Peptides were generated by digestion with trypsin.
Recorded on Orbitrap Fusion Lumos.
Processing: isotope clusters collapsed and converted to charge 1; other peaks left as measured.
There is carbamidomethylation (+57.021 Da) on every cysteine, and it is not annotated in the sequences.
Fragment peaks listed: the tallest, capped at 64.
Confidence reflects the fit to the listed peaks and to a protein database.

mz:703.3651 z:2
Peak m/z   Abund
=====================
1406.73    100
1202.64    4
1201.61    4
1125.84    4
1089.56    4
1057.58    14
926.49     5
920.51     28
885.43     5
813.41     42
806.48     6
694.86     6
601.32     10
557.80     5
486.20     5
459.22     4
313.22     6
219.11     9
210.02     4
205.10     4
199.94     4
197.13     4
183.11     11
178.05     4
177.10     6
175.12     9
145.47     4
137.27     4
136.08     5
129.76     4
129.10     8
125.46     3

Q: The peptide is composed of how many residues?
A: It contains 12 residues.

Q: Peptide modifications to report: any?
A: Nope.

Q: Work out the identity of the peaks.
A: {"175.12": "y1 +R", "806.48": "y6", "920.51": "y7 +N", "1057.58": "y8 +H", "557.80": "y9++ +G", "601.32": "y10++ +S", "205.10": "b2 +GF", "486.20": "b5 +SGH", "177.10": "a2", "694.86": "precursor-NH3++", "136.08": "immonium Y"}

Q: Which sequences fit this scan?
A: GFSGHNLEYLLR - 0.99

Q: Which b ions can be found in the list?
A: b2 and b5.

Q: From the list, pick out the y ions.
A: y1, y6, y7, y8, y9 and y10.